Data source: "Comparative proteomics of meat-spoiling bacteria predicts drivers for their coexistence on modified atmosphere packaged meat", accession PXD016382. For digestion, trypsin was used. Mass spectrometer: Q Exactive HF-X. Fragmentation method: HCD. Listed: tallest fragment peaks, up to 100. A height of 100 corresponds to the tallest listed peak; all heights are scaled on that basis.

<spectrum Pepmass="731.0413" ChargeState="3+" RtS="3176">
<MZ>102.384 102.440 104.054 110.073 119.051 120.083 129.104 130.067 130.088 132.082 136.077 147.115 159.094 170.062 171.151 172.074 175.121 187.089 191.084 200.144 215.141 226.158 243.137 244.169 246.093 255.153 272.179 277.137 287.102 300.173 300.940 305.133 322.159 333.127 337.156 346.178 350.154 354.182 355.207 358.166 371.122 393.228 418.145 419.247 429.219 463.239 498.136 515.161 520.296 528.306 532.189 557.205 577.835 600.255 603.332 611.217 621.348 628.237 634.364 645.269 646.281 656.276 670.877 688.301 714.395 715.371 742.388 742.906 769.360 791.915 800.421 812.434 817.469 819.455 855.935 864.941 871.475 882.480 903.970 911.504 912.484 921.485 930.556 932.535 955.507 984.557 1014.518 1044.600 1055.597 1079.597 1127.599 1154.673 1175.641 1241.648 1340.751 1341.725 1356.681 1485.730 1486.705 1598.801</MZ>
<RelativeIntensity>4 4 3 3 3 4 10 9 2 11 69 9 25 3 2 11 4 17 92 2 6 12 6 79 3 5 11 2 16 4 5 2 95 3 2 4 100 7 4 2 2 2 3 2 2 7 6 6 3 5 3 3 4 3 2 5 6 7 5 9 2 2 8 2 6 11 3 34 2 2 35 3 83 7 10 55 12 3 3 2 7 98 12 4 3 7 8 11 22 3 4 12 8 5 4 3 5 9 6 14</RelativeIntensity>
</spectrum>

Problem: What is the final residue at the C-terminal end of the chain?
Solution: Lysine, K.

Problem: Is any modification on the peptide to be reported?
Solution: No, nothing to report.

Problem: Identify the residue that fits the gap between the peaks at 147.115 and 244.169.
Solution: Gap: 97.054 | Match: proline (P) | Residue mass: 97.053

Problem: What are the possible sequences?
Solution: YWLEDGSWVAIRPSGTEPK
Probability: 99%

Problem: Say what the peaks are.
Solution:
y1-H2O: 129.104
y1-NH3: 130.088
imm. Y: 136.077
y1: 147.115
imm. W: 159.094
internal-LE-CO: 215.141
y2-H2O: 226.158
internal-LE: 243.137
y2: 244.169
internal-WL-CO: 272.179
internal-WL: 300.173
a2: 322.159
b2: 350.154
internal-LED: 358.166
internal-WLE: 429.219
b3: 463.239
y10 2+: 528.306
y11 2+: 577.835
y12 2+: 670.877
y13 2+: 714.395
y7: 715.371
y14 2+: 742.906
y15 2+: 800.421
y16-H2O 2+: 855.935
y16 2+: 864.941
y8: 871.475
y17-H2O 2+: 912.484
y17 2+: 921.485
y9: 984.557
y18 2+: 1014.518
y10: 1055.597
y11: 1154.673
y12: 1340.751

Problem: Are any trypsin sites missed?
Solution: There are none.

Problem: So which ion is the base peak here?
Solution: The m/z 350.154 peak is b2, meaning the first 2 residues (YW), charge 1+.

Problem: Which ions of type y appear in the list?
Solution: y1, y2, y7, y8, y9, y10, y11, y12, y13, y14, y15, y16, y17 and y18.

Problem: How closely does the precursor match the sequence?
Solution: The theoretical value, m/z 731.0321, yields a relative error of +12.5 ppm.